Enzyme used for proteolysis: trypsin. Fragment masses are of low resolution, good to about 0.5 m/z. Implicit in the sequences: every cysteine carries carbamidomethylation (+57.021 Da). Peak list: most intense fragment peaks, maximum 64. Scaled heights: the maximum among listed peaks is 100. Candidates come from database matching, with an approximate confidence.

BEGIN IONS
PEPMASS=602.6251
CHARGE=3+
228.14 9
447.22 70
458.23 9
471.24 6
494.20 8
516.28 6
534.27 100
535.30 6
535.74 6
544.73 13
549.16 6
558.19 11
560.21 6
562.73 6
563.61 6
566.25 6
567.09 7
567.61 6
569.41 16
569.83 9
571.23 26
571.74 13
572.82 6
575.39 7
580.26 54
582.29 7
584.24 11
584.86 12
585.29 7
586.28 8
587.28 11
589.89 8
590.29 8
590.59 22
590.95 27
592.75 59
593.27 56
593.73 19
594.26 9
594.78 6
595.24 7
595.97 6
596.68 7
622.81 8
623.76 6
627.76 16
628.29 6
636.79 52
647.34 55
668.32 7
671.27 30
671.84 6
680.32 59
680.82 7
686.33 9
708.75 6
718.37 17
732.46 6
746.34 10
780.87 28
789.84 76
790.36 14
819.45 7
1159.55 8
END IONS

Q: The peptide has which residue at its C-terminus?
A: That is arginine (R).

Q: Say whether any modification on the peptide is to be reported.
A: No reportable modification.

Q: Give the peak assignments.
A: 447.22 [y4]; 534.27 [y5]; 647.34 [y6]; 718.37 [y7]; 819.45 [y8]; 575.39 [y11²⁺]; 668.32 [y13²⁺]; 732.46 [y14²⁺]; 789.84 [y15²⁺]; 569.83 [y16³⁺]; 228.14 [b2]; 471.24 [b4]; 494.20 [b9²⁺]; 544.73 [b10²⁺]; 1159.55 [b11]; 580.26 [b11²⁺]; 636.79 [b12²⁺]; 680.32 [b13²⁺]; 708.75 [b14²⁺]; 516.28 [y5-H2O]; 780.87 [y15-H2O²⁺]; 582.29 [b5-H2O]; 571.23 [b11-H2O²⁺]; 627.76 [b12-H2O²⁺]; 671.27 [b13-H2O²⁺]; 535.30 [y5 isotope]

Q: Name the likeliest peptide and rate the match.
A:
1) VQDQEGKSDTALSGNTR (99%)

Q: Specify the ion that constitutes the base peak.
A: mz=534.27; ion=y5; description=the last 5 residues (SGNTR), charge 1+

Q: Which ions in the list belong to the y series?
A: y4, y5, y6, y7, y8, y11, y13, y14, y15 and y16.

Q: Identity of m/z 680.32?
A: The peak at m/z 680.32 belongs to b13²⁺, i.e. the first 13 residues (VQDQEGKSDTALS), charge 2+.